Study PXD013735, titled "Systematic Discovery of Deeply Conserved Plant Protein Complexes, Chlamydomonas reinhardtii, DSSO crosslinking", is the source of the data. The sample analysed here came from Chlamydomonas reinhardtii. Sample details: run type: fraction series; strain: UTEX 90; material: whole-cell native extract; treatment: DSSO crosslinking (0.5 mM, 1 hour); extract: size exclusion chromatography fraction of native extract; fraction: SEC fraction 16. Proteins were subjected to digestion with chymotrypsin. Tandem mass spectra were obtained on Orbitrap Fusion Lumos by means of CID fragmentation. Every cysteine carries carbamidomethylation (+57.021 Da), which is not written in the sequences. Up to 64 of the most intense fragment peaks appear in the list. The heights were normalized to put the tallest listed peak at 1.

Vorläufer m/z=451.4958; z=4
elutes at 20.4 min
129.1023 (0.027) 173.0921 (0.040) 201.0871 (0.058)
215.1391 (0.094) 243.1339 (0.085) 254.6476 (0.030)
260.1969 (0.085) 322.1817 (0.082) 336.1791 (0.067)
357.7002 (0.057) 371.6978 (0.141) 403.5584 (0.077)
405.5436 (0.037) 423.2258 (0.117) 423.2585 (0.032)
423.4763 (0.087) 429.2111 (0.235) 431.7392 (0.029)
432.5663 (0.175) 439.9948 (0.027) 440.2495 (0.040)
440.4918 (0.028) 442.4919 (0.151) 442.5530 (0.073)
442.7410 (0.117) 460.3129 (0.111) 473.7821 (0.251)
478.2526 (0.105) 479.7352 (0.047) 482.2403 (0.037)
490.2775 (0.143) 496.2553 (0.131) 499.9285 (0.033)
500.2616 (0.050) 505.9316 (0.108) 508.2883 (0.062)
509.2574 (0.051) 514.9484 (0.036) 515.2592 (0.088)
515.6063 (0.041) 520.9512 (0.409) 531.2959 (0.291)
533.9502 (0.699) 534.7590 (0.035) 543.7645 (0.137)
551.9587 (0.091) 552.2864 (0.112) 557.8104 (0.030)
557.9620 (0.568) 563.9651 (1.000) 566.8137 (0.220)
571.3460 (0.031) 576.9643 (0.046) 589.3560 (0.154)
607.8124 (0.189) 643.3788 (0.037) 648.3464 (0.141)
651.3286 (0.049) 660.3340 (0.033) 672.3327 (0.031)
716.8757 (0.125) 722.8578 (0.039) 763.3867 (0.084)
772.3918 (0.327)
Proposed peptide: LEKHYADTAGKETVKL (0.99)
Theoretical neutral mass: 1801.9574 Da
Share of listed intensity explained: 73%
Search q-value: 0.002
Protein match: Proteasome subunit alpha type (CHLRE_01g030850v5, A8HQI6)
Protein positions: 174-189
Observed mass: 1801.954 Da
Labelled peaks:
173.09 → int. TA
215.14 → a2
243.13 → b2
254.65 → b4++
260.20 → y2
336.18 → b5++
371.70 → b6++
405.54 → b11+++
423.23 → y15++++
423.26 → y8++
423.48 → y15++++ iso1
429.21 → b7++
432.57 → y12+++
460.31 → y4
473.78 → y9++
478.25 → y13+++
479.74 → b8++
482.24 → b13+++
490.28 → b4-H2O
500.26 → int. KHYA
508.29 → b4
515.26 → b9++
520.95 → y14+++
531.30 → y10++
534.76 → b10-H2O++
543.76 → b10++
557.81 → y11-H2O++
557.96 → b15+++
563.97 → y15+++
566.81 → y11++
571.35 → y5-H2O
589.36 → y5
607.81 → b11++
648.35 → y12++
672.33 → b12++
716.88 → y13++
722.86 → b13++
763.39 → b14-H2O++
772.39 → b14++